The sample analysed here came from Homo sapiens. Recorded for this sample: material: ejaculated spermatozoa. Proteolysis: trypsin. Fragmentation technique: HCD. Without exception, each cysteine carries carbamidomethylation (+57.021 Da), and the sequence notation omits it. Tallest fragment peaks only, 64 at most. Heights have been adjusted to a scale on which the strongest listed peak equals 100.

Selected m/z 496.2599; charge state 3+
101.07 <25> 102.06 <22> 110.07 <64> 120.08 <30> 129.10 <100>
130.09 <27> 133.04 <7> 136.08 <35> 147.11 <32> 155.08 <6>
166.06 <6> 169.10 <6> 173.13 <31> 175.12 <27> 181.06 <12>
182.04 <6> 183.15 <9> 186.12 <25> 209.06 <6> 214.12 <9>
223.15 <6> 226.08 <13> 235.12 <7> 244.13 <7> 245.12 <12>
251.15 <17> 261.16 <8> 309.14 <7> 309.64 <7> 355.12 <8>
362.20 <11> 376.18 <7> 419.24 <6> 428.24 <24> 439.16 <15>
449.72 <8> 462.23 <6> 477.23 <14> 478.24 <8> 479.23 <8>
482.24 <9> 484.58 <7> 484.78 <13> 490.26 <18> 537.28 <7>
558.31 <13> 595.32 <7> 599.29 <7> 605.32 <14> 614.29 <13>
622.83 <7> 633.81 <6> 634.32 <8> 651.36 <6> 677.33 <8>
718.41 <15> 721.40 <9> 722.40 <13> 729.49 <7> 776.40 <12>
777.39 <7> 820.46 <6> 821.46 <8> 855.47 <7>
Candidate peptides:
1. QNEFLHLKDTNK [0.99]
Modifications: none
Calculated mass: 1485.7576 Da
Error: +0.2 ppm
Intensity explained: 57%
Bonds covered: 10 of 11
From protein: Fibrous sheath-interacting protein 2 (FSIP2, Q5CZC0)
Protein positions: 839-850
Species: Homo sapiens
Observed mass: 1485.758 Da
Residues whose order the peaks leave open: Q1-N2
Fragment matches:
101.07: a1
102.06: E immonium
110.07: H immonium
120.08: F immonium
129.10: y1-H2O
130.09: y1-NH3
147.11: y1
223.15: int LH-CO
226.08: b2-NH3
244.13: y2-NH3
251.15: int LH
261.16: y2
355.12: b3-NH3
362.20: y3
376.18: b6-H2O 2+
419.24: y7-H2O 2+
428.24: y7 2+
477.23: y4
484.78: y8 2+
490.26: parent-H2O 3+
558.31: y9 2+
605.32: y5
614.29: b5-H2O
622.83: y10 2+
718.41: y6
855.47: y7